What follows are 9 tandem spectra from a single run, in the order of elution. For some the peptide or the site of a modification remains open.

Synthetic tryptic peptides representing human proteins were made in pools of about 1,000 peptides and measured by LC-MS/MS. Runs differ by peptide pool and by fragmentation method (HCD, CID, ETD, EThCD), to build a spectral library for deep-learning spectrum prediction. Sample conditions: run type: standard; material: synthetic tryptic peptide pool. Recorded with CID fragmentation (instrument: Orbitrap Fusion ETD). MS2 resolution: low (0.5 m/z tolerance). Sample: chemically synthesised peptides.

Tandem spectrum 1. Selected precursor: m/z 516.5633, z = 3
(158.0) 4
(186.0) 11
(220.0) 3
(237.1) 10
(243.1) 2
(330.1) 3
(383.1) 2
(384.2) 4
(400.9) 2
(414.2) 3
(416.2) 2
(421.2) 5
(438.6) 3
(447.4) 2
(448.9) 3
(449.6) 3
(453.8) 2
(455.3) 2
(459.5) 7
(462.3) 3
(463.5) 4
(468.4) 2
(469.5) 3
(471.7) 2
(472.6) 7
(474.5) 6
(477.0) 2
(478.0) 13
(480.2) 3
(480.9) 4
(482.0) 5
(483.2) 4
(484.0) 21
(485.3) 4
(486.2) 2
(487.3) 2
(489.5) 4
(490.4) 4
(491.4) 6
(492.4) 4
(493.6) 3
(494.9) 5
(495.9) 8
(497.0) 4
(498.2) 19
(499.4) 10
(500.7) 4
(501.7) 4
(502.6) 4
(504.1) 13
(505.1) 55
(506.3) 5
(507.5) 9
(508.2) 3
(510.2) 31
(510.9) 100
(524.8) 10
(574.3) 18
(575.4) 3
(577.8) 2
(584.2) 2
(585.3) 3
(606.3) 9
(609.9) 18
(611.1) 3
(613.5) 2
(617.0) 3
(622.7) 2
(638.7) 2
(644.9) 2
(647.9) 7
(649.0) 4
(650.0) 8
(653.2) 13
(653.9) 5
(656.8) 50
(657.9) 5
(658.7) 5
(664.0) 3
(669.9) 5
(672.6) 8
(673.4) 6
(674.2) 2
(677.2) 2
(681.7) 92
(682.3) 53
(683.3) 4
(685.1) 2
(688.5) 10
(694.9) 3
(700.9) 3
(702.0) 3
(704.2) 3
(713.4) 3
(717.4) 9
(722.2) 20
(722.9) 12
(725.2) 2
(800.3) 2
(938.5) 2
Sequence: NAGSAVTM(ox)SDEHANK
Confidence: 99%
Modifications: oxidation on M8
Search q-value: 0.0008
Observed mass: 1546.668 Da
Order taken from the database: T7-M8, D10-K15
Fragment annotation:
m/z 186.0: b2
m/z 330.1: b4
m/z 510.9: parent-18^3
m/z 524.8: y9^2
m/z 574.3: y10^2
m/z 609.9: y11^2
m/z 653.2: y12^2
m/z 681.7: y13^2
m/z 713.4: y6
m/z 717.4: y14^2
m/z 800.3: y7

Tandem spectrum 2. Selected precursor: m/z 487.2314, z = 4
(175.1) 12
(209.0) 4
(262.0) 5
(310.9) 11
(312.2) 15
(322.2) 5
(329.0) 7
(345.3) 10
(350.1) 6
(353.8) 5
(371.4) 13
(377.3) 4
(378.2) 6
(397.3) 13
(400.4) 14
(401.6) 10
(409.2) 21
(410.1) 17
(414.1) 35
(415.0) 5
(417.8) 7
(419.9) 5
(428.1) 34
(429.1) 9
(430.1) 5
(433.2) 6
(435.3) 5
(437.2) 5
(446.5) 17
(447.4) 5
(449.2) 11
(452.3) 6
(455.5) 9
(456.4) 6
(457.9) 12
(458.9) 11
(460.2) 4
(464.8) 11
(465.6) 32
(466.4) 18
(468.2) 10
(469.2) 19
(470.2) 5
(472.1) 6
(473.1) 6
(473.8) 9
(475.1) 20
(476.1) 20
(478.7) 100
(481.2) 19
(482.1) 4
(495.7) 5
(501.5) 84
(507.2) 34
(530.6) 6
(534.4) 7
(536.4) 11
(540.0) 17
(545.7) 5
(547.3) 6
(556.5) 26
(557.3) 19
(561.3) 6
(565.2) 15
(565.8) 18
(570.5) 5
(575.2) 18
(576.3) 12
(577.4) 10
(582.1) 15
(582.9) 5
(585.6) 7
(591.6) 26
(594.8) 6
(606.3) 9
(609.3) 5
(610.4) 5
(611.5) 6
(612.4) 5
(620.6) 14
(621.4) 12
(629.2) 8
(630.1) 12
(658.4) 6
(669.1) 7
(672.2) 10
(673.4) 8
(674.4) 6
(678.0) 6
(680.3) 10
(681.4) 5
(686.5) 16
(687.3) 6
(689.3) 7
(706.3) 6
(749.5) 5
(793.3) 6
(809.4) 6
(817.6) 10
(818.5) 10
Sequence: C(pyrocam)GKVFNQQAHLAC(cam)HHR
Confidence: 70%
Observed mass: 1944.896 Da
Fragment annotation:
m/z 175.1: y1
m/z 312.2: y2
m/z 329.0: b3
m/z 345.3: b6^2
m/z 409.2: b7^2
m/z 428.1: b4
m/z 429.1: b4 iso1
m/z 449.2: y3
m/z 465.6: y7^2
m/z 501.5: y8^2
m/z 507.2: y12^3
m/z 565.2: y9^2
m/z 575.2: b5
m/z 609.3: y4
m/z 672.2: b6-17
m/z 680.3: y5
m/z 681.4: y5 iso1
m/z 686.5: y11^2
m/z 689.3: b6
m/z 793.3: y6

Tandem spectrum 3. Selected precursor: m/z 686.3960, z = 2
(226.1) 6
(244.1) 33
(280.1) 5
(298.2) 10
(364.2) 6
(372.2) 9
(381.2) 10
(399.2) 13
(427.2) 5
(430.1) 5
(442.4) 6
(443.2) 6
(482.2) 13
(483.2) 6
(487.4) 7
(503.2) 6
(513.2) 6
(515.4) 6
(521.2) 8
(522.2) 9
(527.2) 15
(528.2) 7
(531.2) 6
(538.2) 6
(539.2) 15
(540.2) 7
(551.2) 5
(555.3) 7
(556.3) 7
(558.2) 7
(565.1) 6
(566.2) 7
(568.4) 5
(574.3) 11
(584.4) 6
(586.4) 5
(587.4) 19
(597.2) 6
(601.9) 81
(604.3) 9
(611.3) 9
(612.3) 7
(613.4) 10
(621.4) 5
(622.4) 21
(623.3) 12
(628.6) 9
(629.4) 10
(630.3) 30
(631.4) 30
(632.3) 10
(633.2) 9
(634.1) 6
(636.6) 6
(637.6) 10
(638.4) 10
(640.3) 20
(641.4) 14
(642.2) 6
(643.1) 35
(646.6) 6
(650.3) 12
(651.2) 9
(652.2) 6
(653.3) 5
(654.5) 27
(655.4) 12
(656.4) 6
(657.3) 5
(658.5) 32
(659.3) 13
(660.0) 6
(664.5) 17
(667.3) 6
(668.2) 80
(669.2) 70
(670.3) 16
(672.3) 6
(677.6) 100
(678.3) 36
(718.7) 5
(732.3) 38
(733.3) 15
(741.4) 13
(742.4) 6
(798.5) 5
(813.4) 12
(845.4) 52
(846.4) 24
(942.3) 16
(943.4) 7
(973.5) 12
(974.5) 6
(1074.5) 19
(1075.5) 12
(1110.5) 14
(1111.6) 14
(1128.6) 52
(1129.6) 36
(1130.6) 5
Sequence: PTVTKITGGSSVPK
Confidence: 99%
Modifications: none
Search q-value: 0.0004
Observed mass: 1370.777 Da
Order taken from the database: P1-T2, G9-S10, S11-V12, P13-K14
Fragment annotation:
m/z 226.1: y2-18
m/z 244.1: y2
m/z 280.1: b3-18
m/z 298.2: b3
m/z 381.2: b4-18
m/z 399.2: b4
m/z 430.1: y4
m/z 527.2: b5
m/z 528.2: b5 iso1
m/z 574.3: y6
m/z 587.4: y12^2
m/z 613.4: b13^2 or y7-18
m/z 622.4: b6-18
m/z 631.4: y7
m/z 632.3: y7 iso1
m/z 640.3: b6
m/z 677.6: parent-18^2
m/z 732.3: y8
m/z 733.3: y8 iso1
m/z 741.4: b7
m/z 742.4: b7 iso1
m/z 798.5: b8
m/z 845.4: y9
m/z 846.4: y9 iso1
m/z 973.5: y10
m/z 974.5: y10 iso1
m/z 1074.5: y11
m/z 1075.5: y11 iso1
m/z 1110.5: b12-18
m/z 1128.6: b12
m/z 1129.6: b12 iso1

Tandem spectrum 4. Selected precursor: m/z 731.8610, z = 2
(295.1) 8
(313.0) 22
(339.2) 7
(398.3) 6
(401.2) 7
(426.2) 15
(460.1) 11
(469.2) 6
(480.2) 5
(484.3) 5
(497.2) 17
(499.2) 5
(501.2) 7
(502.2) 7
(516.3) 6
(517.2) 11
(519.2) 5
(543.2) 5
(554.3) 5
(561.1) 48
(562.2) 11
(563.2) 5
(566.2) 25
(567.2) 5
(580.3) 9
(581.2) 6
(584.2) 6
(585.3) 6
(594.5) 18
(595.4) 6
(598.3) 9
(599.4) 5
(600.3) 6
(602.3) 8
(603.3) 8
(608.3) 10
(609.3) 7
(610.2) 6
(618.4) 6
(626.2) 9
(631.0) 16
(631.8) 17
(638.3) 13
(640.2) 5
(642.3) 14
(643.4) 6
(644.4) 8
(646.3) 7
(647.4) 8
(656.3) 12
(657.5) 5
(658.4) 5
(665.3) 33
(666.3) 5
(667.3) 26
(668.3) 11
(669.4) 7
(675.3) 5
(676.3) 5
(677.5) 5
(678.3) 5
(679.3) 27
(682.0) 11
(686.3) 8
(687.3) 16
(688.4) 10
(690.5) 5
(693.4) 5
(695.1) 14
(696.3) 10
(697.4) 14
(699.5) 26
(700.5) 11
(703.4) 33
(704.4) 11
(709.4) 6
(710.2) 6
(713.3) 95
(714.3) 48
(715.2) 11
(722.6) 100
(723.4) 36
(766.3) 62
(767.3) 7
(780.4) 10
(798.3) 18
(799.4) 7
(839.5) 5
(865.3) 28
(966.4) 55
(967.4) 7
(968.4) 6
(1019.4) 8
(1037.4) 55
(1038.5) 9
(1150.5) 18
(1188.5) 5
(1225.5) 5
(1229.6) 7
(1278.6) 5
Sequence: PSQIATVTGNMESK
Confidence: 99%
Modifications: none
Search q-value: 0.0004
Observed mass: 1461.707 Da
Order taken from the database: P1-S2, N10-E12, S13-K14
Fragment annotation:
m/z 295.1: b3-18
m/z 313.0: b3
m/z 398.3: a4
m/z 426.2: b4
m/z 469.2: a5
m/z 480.2: b5-17
m/z 497.2: b5
m/z 519.2: y10^2
m/z 580.3: b6-18
m/z 598.3: b6
m/z 599.4: b6 iso1
m/z 608.3: y5
m/z 665.3: y6
m/z 666.3: y6 iso1
m/z 679.3: b7-18
m/z 697.4: b7
m/z 722.6: parent-18^2
m/z 766.3: y7
m/z 767.3: y7 iso1
m/z 780.4: b8-18
m/z 798.3: b8
m/z 799.4: b8 iso1
m/z 865.3: y8
m/z 966.4: y9
m/z 967.4: y9 iso1
m/z 1019.4: y10-18
m/z 1037.4: y10
m/z 1038.5: y10 iso1
m/z 1150.5: y11
m/z 1229.6: b12
m/z 1278.6: y12

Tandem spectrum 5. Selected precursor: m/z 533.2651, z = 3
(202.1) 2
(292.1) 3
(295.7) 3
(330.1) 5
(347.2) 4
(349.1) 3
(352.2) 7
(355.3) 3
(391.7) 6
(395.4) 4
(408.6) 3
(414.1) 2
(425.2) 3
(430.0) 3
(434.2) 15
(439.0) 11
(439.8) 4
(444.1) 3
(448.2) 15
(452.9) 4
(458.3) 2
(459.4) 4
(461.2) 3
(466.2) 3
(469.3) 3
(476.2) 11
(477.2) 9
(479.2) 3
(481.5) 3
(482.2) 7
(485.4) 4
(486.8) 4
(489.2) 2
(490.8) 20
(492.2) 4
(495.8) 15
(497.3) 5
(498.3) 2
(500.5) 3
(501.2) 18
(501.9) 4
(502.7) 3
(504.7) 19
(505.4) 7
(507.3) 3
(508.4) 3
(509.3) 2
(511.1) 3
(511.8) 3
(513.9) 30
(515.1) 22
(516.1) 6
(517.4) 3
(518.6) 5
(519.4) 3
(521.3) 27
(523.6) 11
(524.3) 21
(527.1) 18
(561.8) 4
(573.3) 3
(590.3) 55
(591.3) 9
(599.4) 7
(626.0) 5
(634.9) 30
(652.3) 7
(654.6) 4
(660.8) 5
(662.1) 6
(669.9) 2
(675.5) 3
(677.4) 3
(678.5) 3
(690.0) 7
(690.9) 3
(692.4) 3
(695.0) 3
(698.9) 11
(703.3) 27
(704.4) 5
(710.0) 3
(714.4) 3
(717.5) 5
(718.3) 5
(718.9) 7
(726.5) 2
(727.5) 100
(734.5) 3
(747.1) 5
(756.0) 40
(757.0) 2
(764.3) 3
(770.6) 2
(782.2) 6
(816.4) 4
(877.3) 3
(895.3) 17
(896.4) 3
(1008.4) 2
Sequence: SGGQAHEDLLNESIK
Confidence: 99%
Modifications: none
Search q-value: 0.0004
Observed mass: 1596.773 Da
Order taken from the database: A5-D8, S13-K15
Fragment annotation:
m/z 202.1: b3
m/z 347.2: y3
m/z 448.2: b9^2
m/z 476.2: y4
m/z 495.8: b10-18^2
m/z 504.7: b10^2
m/z 590.3: y5
m/z 591.3: y5 iso1
m/z 634.9: y11^2
m/z 698.9: y12^2
m/z 703.3: y6
m/z 704.4: y6 iso1
m/z 727.5: y13^2
m/z 756.0: y14^2
m/z 782.2: b8
m/z 816.4: y7
m/z 895.3: b9
m/z 896.4: b9 iso1
m/z 1008.4: b10

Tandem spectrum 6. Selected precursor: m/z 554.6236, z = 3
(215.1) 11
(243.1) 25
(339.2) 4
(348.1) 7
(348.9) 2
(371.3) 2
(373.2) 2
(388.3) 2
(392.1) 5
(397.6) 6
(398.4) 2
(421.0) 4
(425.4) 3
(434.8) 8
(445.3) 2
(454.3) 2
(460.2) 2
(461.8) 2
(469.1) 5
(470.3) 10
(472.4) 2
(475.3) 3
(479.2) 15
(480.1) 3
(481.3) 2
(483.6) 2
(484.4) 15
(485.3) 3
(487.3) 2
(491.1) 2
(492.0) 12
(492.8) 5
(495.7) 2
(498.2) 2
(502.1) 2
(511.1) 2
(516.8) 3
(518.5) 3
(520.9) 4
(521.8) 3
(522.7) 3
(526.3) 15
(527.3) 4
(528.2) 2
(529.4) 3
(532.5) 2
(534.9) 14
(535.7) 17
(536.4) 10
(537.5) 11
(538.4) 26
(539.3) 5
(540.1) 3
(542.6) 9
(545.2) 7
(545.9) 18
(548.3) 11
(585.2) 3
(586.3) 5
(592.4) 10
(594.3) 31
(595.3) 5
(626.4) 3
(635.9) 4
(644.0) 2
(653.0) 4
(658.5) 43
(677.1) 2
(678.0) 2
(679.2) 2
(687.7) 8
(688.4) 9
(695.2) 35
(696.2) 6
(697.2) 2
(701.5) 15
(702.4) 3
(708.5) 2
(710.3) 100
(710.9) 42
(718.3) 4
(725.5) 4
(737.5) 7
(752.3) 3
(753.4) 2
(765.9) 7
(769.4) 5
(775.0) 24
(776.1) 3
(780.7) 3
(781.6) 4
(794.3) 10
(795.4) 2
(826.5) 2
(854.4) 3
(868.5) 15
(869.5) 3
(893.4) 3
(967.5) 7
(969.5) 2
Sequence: IEN(deam)GKLIVVTDSC(cam)GR
Confidence: 90%
Modifications: deamidation on N3 and carbamidomethylation on C13
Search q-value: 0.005
Observed mass: 1660.849 Da
Order taken from the database: N3-I7, C13-R15
Fragment annotation:
m/z 215.1: a2 or y2-17
m/z 243.1: b2
m/z 392.1: y3
m/z 397.6: y7^2
m/z 479.2: y4
m/z 480.1: y4 iso1
m/z 484.4: b9^2
m/z 534.9: b10^2
m/z 592.4: b11^2
m/z 594.3: y5
m/z 595.3: y5 iso1
m/z 695.2: y6
m/z 696.2: y6 iso1
m/z 701.5: y13-18^2
m/z 710.3: y13^2
m/z 769.4: b7
m/z 775.0: y14^2
m/z 794.3: y7
m/z 795.4: y7 iso1
m/z 868.5: b8
m/z 869.5: b8 iso1
m/z 893.4: y8
m/z 967.5: b9

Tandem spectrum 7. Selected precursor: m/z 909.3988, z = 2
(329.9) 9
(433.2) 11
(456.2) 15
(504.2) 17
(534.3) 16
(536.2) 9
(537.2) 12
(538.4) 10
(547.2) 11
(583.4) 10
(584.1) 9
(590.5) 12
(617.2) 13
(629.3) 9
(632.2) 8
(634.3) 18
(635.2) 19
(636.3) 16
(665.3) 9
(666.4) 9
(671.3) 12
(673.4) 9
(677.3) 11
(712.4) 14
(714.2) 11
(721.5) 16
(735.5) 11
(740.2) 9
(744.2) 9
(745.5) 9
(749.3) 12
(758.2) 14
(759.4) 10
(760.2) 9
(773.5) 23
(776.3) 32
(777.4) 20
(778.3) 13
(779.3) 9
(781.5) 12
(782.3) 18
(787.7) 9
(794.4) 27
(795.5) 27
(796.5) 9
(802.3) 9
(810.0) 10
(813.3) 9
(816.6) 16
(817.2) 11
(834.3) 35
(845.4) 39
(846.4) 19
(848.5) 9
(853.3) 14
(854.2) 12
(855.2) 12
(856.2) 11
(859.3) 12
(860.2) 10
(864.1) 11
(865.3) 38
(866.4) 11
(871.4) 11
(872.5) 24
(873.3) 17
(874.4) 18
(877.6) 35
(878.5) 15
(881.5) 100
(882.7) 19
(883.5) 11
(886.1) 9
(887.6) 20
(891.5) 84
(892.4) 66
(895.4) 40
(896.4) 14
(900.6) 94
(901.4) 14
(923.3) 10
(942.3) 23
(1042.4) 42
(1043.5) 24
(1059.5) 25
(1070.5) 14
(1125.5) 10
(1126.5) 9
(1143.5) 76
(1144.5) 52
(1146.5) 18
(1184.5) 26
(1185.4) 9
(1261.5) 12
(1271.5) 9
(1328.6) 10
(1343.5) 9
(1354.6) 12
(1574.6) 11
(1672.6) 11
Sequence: C(pyrocam)EGC(cam)GKTFTC(cam)SSTLVK
Confidence: 75%
Observed mass: 1816.783 Da
Fragment annotation:
m/z 329.9: b3
m/z 547.2: y5 or b5
m/z 634.3: y6
m/z 758.2: b7-18
m/z 773.5: y14^2
m/z 776.3: b7
m/z 777.4: b7 iso1
m/z 794.4: y7
m/z 895.4: y8
m/z 896.4: y8 iso1
m/z 900.6: parent-18^2
m/z 923.3: b8
m/z 1042.4: y9
m/z 1043.5: y9 iso1
m/z 1125.5: y10-18
m/z 1126.5: y10-18 iso1
m/z 1143.5: y10
m/z 1144.5: y10 iso1
m/z 1184.5: b10
m/z 1185.4: b10 iso1
m/z 1271.5: b11 or y11
m/z 1328.6: y12

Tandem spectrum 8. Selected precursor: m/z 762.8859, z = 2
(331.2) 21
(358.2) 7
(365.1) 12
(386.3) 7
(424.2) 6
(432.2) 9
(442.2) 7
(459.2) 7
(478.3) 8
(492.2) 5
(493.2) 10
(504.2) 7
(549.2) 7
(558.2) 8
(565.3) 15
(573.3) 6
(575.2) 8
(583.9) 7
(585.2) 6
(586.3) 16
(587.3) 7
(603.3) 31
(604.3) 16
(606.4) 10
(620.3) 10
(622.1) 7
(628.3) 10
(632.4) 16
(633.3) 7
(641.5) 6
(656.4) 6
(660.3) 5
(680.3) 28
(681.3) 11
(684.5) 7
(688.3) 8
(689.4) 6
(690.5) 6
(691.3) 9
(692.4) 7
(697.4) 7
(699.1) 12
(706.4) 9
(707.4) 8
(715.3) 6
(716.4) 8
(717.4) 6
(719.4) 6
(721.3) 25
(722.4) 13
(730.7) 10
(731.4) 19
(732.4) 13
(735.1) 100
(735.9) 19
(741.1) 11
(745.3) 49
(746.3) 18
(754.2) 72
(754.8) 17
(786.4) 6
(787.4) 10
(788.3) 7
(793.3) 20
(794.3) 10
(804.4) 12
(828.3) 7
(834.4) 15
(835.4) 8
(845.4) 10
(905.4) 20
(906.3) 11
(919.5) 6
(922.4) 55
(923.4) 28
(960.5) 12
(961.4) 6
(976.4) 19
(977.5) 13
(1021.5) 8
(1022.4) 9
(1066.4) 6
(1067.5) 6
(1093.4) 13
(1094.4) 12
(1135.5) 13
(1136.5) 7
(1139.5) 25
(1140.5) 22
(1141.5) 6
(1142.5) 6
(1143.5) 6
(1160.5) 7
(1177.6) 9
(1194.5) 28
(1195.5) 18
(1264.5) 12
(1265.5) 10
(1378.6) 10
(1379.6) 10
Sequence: LFENVELDSIAM(ox)K
Confidence: 99%
Modifications: oxidation on M12
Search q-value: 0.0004
Observed mass: 1523.757 Da
Order taken from the database: A11-M12
Fragment annotation:
m/z 365.1: y3
m/z 478.3: y4
m/z 504.2: b4
m/z 565.3: y5
m/z 575.2: a5
m/z 586.3: b5-17
m/z 587.3: b5-17 iso1
m/z 603.3: b5
m/z 604.3: b5 iso1
m/z 680.3: y6
m/z 681.3: y6 iso1
m/z 706.4: y12^2
m/z 715.3: b6-17
m/z 754.2: parent-18^2
m/z 793.3: y7
m/z 794.3: y7 iso1
m/z 828.3: b7-17
m/z 845.4: b7
m/z 905.4: y8-17
m/z 906.3: y8-17 iso1
m/z 922.4: y8
m/z 923.4: y8 iso1
m/z 960.5: b8
m/z 961.4: b8 iso1
m/z 1021.5: y9
m/z 1135.5: y10
m/z 1136.5: y10 iso1
m/z 1142.5: b10-18
m/z 1160.5: b10
m/z 1264.5: y11
m/z 1265.5: y11 iso1
m/z 1378.6: b12
m/z 1379.6: b12 iso1

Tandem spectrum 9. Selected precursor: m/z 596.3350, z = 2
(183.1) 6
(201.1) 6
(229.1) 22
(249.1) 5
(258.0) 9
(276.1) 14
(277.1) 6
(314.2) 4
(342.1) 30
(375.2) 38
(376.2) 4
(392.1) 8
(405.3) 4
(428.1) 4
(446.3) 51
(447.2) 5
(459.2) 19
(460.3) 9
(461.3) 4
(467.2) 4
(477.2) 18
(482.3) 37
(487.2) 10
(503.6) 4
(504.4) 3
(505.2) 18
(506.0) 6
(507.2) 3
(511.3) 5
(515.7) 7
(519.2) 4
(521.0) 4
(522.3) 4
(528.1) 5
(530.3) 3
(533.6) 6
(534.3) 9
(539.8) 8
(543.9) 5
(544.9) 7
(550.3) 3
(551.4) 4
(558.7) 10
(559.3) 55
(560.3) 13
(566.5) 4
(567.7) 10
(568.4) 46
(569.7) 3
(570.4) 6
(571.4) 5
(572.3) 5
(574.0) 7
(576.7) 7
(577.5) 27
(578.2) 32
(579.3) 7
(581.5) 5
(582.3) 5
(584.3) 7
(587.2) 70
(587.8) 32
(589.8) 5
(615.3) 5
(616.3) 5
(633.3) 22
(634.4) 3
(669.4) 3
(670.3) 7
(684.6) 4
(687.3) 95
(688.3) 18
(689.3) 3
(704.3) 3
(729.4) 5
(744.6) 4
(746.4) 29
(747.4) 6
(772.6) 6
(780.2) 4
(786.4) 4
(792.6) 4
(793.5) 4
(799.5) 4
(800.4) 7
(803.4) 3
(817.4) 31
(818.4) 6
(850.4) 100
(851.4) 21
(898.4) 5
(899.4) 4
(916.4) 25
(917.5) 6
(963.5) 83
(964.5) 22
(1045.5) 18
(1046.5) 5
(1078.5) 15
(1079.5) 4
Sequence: LDLYQLAVEK
Confidence: 99%
Modifications: none
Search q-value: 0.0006
Observed mass: 1190.655 Da
Order taken from the database: none
Fragment annotation:
m/z 201.1: a2
m/z 229.1: b2
m/z 258.0: y2-18
m/z 276.1: y2
m/z 314.2: a3
m/z 342.1: b3
m/z 375.2: y3
m/z 376.2: y3 iso1
m/z 446.3: y4
m/z 447.2: y4 iso1
m/z 477.2: a4
m/z 482.3: y8^2
m/z 487.2: b4-18
m/z 505.2: b4
m/z 506.0: b4 iso1
m/z 539.8: y9^2
m/z 559.3: y5
m/z 560.3: y5 iso1
m/z 587.2: parent-18^2
m/z 615.3: b5-18
m/z 633.3: b5
m/z 634.4: b5 iso1
m/z 669.4: y6-18
m/z 670.3: y6-17
m/z 687.3: y6
m/z 688.3: y6 iso1
m/z 729.4: b6-17
m/z 746.4: b6
m/z 747.4: b6 iso1
m/z 799.5: b7-18
m/z 800.4: b7-17
m/z 817.4: b7
m/z 818.4: b7 iso1
m/z 850.4: y7
m/z 851.4: y7 iso1
m/z 898.4: b8-18
m/z 916.4: b8
m/z 917.5: b8 iso1
m/z 963.5: y8
m/z 964.5: y8 iso1
m/z 1045.5: b9
m/z 1046.5: b9 iso1
m/z 1078.5: y9
m/z 1079.5: y9 iso1